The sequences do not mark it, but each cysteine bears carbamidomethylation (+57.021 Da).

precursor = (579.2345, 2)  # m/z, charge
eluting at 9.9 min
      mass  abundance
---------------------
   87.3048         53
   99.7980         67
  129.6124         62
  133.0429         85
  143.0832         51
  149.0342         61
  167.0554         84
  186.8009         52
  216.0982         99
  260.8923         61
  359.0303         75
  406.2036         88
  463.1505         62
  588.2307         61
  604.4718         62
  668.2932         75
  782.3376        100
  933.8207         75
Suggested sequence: TNCNFDSSGR
Probability: 90%
Elemental formula: C44H68N16O19S | Monoisotopic mass: 1156.4567 Da | Precursor error: -2.0 ppm | Share of listed intensity explained: 35% | Precursor neutral mass: 1156.454 Da
Assigned peaks: {"y4": 406.2036, "y6 +FD": 668.2932, "y7 +N": 782.3376, "b2 +TN": 216.0982, "C(cam) immonium": 133.0429}

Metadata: The sample: organism: Arabidopsis thaliana; strain: Columbia; material: native 2D gel piece of submerged culture medium; genotype: wild type; medium: B5 liquid medium with 1% sucrose; extract: in-gel Lys-C/trypsin digest; in-gel activity: highest active spot. The proteins underwent trypsin digestion. Peptides were fragmented with HCD and the spectra were recorded on Q Exactive.